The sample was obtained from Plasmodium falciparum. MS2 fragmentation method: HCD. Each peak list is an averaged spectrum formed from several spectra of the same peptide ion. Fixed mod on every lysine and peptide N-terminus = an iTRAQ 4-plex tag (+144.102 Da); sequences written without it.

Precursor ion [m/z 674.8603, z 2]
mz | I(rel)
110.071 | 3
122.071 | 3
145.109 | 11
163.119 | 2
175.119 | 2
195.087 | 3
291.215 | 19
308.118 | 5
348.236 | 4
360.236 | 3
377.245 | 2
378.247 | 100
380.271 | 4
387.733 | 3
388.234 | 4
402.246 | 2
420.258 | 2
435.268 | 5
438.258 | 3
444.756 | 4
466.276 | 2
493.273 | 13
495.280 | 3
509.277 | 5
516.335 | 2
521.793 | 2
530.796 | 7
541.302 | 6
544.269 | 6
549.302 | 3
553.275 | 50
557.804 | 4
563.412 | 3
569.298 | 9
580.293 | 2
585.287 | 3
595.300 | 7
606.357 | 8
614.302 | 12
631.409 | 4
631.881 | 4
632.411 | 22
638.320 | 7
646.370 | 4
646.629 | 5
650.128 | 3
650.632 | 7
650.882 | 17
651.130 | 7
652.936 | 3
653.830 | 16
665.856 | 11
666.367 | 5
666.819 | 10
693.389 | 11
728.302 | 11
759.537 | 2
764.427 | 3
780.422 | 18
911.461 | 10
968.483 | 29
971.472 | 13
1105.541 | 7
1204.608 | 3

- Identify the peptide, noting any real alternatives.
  {"VHGMSSLDSK": 0.99}

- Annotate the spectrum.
  - y2, 378.247
- y9^2, 553.275
- y8, 968.483
- y1, 291.215
- y6, 780.422
- b8, 971.472
- y3, 493.273
- y5, 693.389
- intact tag, 145.109
- precursor-H2O^2, 665.856
- y7, 911.461
- b4, 569.298
- y4, 606.357
- y9, 1105.541
- b5-H2O, 638.320
- a4, 541.302
- y9-H2O^2, 544.269
- precursor-H2O^2 13C, 666.367
- imm. H, 110.071
- int(HG), 195.087
- y2-H2O, 360.236
- b3, 438.258